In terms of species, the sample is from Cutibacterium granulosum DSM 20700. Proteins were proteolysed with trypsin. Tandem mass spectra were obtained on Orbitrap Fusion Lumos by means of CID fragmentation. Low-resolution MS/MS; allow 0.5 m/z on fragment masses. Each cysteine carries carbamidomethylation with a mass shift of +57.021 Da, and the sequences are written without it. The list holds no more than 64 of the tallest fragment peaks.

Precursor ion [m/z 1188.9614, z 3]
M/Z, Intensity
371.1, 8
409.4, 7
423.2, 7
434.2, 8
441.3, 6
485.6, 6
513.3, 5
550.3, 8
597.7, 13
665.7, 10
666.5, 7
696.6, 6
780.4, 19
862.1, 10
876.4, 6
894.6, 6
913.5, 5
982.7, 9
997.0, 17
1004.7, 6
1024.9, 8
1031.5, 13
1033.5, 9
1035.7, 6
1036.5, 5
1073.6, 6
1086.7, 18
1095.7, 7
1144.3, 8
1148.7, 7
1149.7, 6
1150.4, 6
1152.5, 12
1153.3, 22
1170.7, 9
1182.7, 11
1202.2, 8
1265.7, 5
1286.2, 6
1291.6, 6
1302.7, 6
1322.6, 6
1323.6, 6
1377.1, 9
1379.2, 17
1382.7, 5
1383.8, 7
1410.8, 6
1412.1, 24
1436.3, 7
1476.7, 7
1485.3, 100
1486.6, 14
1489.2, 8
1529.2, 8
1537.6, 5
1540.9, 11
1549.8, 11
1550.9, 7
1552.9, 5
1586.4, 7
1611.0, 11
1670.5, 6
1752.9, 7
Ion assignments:
b5 597.7
y6 696.6
b9 1035.7
b10 1148.7
b10+i 1149.7
y20^2 1152.5
y10 1182.7
y22^2 1265.7
y23^2 1322.6
b12 1377.1
y24^2 1379.2
y25^2 1436.3
y14 1611.0
Candidate sequences: {"LLLEQPDLLLLDEPTNHLDAESVNWLEGHLK": 0.90}
Molecular formula: C161H254N40O51 | Monoisotopic mass: 3563.8512 Da | Intensity explained: 18% | Bonds covered: 11 of 30 | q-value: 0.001 | Observed mass: 3563.862 Da | Residues the ladder does not order: L1-Q5, E13-H17, L18-E21, S22-W25, L26-K31